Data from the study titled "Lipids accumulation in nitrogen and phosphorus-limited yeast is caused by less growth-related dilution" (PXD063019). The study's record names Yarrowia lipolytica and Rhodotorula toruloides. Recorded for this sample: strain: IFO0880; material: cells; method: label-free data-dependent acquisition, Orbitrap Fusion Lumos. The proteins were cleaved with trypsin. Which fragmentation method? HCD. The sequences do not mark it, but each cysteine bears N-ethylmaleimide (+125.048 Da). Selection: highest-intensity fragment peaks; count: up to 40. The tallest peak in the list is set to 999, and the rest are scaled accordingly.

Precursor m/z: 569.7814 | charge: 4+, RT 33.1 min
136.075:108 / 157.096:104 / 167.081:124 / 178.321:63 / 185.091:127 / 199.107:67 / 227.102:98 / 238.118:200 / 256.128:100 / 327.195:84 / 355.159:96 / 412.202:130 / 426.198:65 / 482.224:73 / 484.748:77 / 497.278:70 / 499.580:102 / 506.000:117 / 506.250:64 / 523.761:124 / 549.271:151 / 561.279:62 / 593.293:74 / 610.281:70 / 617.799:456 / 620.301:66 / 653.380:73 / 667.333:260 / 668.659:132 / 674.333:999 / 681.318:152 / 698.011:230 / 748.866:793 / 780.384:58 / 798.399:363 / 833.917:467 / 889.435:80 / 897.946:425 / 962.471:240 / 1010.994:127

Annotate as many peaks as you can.
* 497.28 = y4
* 653.38 = y5
* 327.20 = y5(2+)
* 484.75 = y8(2+)
* 549.27 = y9(2+)
* 617.80 = y10(2+)
* 412.20 = y10(3+)
* 667.33 = y11(2+)
* 748.87 = y12(2+)
* 499.58 = y12(3+)
* 798.40 = y13(2+)
* 833.92 = y14(2+)
* 897.95 = y15(2+)
* 962.47 = y16(2+)
* 1010.99 = y17(2+)
* 674.33 = y17(3+)
* 506.00 = y17(4+)
* 698.01 = y18(3+)
* 523.76 = y18(4+)
* 185.09 = b2
* 256.13 = b3
* 482.22 = b5
* 610.28 = b6
* 681.32 = b7
* 780.38 = b8
* 889.44 = y15-NH3(2+)
* 167.08 = b2-H2O
* 238.12 = b3-H2O
* 157.10 = a2
* 199.11 = int PE-CO
* 227.10 = int PE
* 355.16 = int PEQ
* 426.20 = int APEQ
* 136.08 = immonium Y
* 506.25 = y17(4+) isotope

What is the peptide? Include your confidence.
  PSAPEQAVYVHEEADRPQPR 0.99